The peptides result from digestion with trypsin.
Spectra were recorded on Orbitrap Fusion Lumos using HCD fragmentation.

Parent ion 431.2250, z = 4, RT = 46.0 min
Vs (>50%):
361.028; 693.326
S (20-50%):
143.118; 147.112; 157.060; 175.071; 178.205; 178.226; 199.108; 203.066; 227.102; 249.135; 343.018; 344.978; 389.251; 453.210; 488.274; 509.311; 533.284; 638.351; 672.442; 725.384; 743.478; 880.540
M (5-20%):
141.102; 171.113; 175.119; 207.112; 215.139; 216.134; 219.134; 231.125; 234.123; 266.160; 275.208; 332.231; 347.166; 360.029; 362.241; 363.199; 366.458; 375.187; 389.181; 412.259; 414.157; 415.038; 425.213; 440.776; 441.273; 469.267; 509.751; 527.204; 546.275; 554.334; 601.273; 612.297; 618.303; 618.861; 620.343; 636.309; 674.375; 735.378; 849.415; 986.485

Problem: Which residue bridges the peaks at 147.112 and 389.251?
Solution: That is a gap of 242.139, so it matches lysine (K) with a diglycine remnant of ubiquitin (residue mass 242.138).

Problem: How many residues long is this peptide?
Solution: A total of 15 residues.

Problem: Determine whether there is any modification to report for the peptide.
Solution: Yes. What should be reported: a diglycine remnant of ubiquitin on K14.

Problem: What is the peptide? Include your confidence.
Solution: {"SDPEGENIHAGLLK[GG]K": 0.95}

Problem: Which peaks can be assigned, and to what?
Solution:
y1 147.112
a2 175.071
b2 203.066
y2 389.251
y7²⁺ 440.776
y9²⁺ 554.334
y10²⁺ 618.861
y11-H2O²⁺ 638.351
y5 672.442
y6 743.478
y7 880.540